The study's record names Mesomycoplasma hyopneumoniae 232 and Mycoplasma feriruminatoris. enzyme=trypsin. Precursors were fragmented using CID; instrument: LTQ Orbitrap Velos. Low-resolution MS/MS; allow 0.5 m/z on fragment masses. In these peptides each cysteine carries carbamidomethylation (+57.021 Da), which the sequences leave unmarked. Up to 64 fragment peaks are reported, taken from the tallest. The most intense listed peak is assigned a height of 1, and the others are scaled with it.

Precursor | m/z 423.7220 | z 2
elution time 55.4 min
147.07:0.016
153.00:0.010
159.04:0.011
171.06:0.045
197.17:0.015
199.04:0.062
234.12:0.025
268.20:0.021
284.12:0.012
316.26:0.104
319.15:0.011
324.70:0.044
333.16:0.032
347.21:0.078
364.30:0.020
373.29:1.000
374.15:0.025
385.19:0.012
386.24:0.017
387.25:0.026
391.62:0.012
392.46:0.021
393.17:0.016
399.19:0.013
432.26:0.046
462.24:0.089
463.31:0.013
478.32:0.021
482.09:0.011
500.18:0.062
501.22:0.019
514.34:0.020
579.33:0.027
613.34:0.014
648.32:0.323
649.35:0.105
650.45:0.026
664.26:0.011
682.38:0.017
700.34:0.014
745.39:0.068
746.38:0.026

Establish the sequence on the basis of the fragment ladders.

In neutral form, the 2+ precursor at m/z 423.7220 has a mass of 845.429 Da.

y-ion ladder, read starting at the C-terminus, from H2O plus a proton (19.018):
y2 234.12: +215.10 = a gap that fits K/Q + S, or N + T (order open)
y3 347.21: +113.09 = L/I
y4 462.24: +115.03 = D
y5 648.32: +186.08 = W
y6 745.39: +97.07 = P
Taking the last y ion from MH+ leaves 101.05 = T

b series, N-terminal residue first, counted from a proton (1.007):
b2 199.04: +198.03 = a gap that fits P + T, or V + V (order open)
b4 500.18: +301.14 = a gap that fits D + W (order open)
b6 700.34: +200.16 = a gap that fits A + E, or L/I + S, or T + V (order open)
Step from the final b ion to the whole peptide (MH+ - H2O): 128.09 = K/Q

b 700.34 plus y 234.12 differs from the neutral mass plus two protons by 87.02 = S

Assigned peptide TPWDLSK, theoretical mass 845.428 Da. The masses do not tell L from I or K from Q, so that choice is not read from the ladders.

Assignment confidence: 0.99
Annotated peaks:
mz,ion
171.06,a2
199.04,b2
234.12,y2
324.70,y5 2+
347.21,y3
373.29,y6 2+
462.24,y4
463.31,y4 13C
500.18,b4
501.22,b4 13C
648.32,y5
649.35,y5 13C
700.34,b6
745.39,y6
746.38,y6 13C